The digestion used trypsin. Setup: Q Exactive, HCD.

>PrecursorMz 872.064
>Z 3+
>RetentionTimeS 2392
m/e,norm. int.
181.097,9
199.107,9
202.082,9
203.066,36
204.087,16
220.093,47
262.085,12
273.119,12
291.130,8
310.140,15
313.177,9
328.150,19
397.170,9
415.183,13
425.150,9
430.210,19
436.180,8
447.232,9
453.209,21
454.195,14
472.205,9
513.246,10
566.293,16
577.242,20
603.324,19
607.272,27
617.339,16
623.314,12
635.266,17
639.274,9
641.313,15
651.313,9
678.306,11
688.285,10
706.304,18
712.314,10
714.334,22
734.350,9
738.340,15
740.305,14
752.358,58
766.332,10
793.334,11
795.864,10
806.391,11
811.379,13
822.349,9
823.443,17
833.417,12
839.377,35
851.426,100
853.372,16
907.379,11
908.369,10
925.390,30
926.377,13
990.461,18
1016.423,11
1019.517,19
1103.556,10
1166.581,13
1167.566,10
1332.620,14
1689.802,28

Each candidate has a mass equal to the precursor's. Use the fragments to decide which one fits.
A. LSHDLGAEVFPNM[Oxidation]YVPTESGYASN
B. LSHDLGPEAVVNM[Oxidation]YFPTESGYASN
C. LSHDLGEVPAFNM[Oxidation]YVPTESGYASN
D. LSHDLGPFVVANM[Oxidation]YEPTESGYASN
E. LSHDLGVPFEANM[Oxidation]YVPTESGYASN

Answer: C (LSHDLGEVPAFNM[Oxidation]YVPTESGYASN). Ion types: b and y; matched: 11 for A, 9 for B, 14 for C, 8 for D and 11 for E.

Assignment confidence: very strong, 99%
Peak identities: 181.097 (int. PT-18), 199.107 (int. PT), 202.082 (y2-18), 203.066 (y2-17), 220.093 (y2), 262.085 (int. NM[Oxidation]), 273.119 (y3-18), 291.130 (y3), 310.140 (int. PTE-18), 328.150 (int. PTE), 415.183 (int. DLGE), 425.150 (int. NM[Oxidation]Y), 430.210 (int. PAFN), 436.180 (y4-18), 453.209 (b4), 454.195 (y4), 472.205 (int. PTESG), 566.293 (b5), 577.242 (int. PAFNM[Oxidation]), 623.314 (b6), 635.266 (int. PTESGY), 714.334 (b13(2+)), 734.350 (b7-18), 740.305 (int. PAFNM[Oxidation]Y), 752.358 (b7), 795.864 (b14(2+)), 833.417 (b8-18), 851.426 (b8), 907.379 (y9-18), 908.369 (y9-17), 925.390 (y9), 1019.517 (b10), 1166.581 (b11), 1689.802 (b15)